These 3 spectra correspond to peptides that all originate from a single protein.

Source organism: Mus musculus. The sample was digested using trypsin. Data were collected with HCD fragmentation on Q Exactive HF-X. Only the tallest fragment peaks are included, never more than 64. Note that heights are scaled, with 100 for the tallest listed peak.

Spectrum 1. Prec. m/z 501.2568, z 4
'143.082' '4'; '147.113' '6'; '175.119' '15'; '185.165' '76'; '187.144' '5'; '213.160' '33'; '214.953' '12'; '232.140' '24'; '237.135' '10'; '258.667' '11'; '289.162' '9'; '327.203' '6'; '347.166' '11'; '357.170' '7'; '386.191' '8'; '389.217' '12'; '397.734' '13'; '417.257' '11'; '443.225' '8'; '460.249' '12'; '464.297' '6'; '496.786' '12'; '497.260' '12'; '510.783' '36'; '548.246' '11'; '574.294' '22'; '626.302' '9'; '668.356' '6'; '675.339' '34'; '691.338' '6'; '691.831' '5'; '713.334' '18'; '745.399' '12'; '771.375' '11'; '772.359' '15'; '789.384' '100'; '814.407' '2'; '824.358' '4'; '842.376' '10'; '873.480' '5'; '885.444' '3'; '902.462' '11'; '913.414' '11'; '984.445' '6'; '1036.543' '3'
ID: HVKVPTDIQAAESENHAR (near certain, 99%)
Peaks accounted for: 175.119 y1, 497.260 y4, 626.302 y5, 713.334 y6, 357.170 y6^2, 842.376 y7, 913.414 y8, 984.445 y9, 237.135 b2, 464.297 b4, 389.217 b7^2, 824.358 y7-H2O, 548.246 y10-NH3^2, 873.480 b8-NH3

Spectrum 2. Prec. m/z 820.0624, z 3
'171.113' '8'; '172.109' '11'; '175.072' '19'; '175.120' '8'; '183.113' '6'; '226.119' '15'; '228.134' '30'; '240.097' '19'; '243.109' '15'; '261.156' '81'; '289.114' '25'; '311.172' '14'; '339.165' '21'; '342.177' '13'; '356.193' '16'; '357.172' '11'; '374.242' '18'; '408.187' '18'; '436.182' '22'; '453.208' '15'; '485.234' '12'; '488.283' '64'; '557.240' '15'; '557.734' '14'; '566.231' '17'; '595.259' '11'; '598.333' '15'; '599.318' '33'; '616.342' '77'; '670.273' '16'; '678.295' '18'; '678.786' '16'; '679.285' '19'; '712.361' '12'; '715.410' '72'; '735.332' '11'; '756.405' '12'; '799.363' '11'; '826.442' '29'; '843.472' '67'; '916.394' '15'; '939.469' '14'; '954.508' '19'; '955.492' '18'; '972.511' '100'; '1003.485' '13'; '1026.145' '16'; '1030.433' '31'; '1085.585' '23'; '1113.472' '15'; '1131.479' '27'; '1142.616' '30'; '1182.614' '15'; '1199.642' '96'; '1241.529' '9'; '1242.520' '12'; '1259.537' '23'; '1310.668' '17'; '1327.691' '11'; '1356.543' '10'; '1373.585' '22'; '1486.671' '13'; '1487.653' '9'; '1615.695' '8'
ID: SSNFQTHNNTQGGLEQVQNINK (near certain, 99%)
Peaks accounted for: 261.156 y2, 374.242 y3, 488.283 y4, 616.342 y5, 715.410 y6, 843.472 y7, 972.511 y8, 1085.585 y9, 1142.616 y10, 1199.642 y11, 1327.691 y12, 175.072 b2, 289.114 b3, 436.182 b4, 916.394 b8, 1030.433 b9, 1131.479 b10, 1259.537 b11, 1373.585 b13, 1486.671 b14, 1615.695 b15, 599.318 y5-NH3, 826.442 y7-NH3, 954.508 y8-H2O, 955.492 y8-NH3, 1182.614 y11-NH3, 1310.668 y12-NH3, 939.469 y17-NH3^2, 1003.485 y18-NH3^2, 1113.472 b10-H2O, 557.240 b10-H2O^2, 557.734 b10-NH3^2, 1241.529 b11-H2O, 1242.520 b11-NH3, 1356.543 b13-NH3, 678.295 b13-H2O^2, 678.786 b13-NH3^2, 735.332 b14-NH3^2, 799.363 b15-H2O^2, 408.187 a4, 171.113 int GL, 228.134 int QV, 243.109 int QN, 342.177 int VQN, 356.193 int QVQ, 485.234 int EQVQ, 679.285 b13-NH3^2 M+1

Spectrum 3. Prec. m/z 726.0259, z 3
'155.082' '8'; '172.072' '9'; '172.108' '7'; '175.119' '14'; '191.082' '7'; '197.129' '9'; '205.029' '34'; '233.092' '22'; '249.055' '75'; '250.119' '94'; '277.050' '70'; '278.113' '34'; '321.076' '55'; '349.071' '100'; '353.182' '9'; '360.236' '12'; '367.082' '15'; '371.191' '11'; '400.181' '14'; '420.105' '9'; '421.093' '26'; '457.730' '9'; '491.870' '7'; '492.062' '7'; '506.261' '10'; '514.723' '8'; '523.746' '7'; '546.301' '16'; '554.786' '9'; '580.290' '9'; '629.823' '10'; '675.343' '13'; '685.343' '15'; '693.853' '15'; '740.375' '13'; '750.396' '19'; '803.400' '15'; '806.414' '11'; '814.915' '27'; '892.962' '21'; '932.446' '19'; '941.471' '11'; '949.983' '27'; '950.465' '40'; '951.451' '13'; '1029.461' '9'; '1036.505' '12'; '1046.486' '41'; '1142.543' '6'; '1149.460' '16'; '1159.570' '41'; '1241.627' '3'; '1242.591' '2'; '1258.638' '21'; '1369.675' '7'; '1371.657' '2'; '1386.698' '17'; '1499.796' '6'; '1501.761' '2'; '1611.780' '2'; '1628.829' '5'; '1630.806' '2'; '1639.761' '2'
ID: NYNGVEIQVLNEQEGEKGR (near certain, 99%)
Peaks accounted for: 175.119 y1, 360.236 y3, 546.301 y5, 675.343 y6, 803.400 y7, 932.446 y8, 1046.486 y9, 523.746 y9^2, 1159.570 y10, 580.290 y10^2, 1258.638 y11, 629.823 y11^2, 1386.698 y12, 693.853 y12^2, 1499.796 y13, 750.396 y13^2, 1628.829 y14, 814.915 y14^2, 892.962 y16^2, 949.983 y17^2, 278.113 b2, 172.108 y3-NH3^2, 1029.461 y9-NH3, 1142.543 y10-NH3, 1369.675 y12-NH3, 685.343 y12-NH3^2, 941.471 y17-NH3^2, 250.119 a2, 172.072 int NG, 353.182 int EIQ-H2O, 371.191 int EIQ, 400.181 int NGVE

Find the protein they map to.
Methylcytosine dioxygenase TET2 (Tet2, Q4JK59).